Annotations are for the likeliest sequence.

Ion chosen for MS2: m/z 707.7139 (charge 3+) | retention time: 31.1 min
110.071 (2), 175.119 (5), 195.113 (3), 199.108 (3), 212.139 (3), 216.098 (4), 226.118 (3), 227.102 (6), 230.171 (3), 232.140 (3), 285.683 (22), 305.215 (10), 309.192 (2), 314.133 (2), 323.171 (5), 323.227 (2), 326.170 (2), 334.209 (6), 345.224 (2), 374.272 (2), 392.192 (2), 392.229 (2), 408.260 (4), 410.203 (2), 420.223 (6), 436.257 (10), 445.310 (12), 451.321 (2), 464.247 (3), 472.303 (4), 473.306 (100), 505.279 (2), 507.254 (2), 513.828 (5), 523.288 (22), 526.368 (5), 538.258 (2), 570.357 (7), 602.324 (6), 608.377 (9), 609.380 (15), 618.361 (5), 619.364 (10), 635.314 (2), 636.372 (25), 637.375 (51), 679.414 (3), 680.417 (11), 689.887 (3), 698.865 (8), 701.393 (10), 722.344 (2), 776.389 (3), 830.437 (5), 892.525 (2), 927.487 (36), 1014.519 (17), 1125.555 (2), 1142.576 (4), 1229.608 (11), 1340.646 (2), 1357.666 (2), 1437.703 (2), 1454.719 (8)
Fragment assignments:
175.119  y1
232.140  y2
345.224  y3
602.324  y5
701.393  y6
830.437  y7
927.487  y8
464.247  y8 2+
1014.519  y9
1142.576  y10
1229.608  y11
1357.666  y12
1454.719  y13
776.389  y14 2+
473.306  b2
570.357  b3
892.525  b6
1125.555  y10-NH3
1340.646  y12-NH3
1437.703  y13-NH3
374.272  a1
445.310  a2
195.113  int. PP
199.108  int. PE-CO
216.098  int. QS
226.118  int. PQ
227.102  int. PE
314.133  int. SPE
323.171  int. PPQ
326.170  int. PEV
410.203  int. PPQS
420.223  int. PPPQ
507.254  int. PPPQS
538.258  int. PPQSQ
635.314  int. PPPQSQ
305.215  cleaved tag
Likeliest peptide: (+304.21)-PAPPPQSQSPEVEQLGR
How sure: 99%
Chemical formula: C86[13C]7H150N24[15N]2O30 | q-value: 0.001 | Residues whose order the peaks leave open: P1-A2, E13-Q14

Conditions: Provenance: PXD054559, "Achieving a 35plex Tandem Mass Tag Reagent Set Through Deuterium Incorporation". Taxon: Homo sapiens. Experimental condition: material: cells. Digest: trypsin. Tandem mass spectra were obtained by HCD.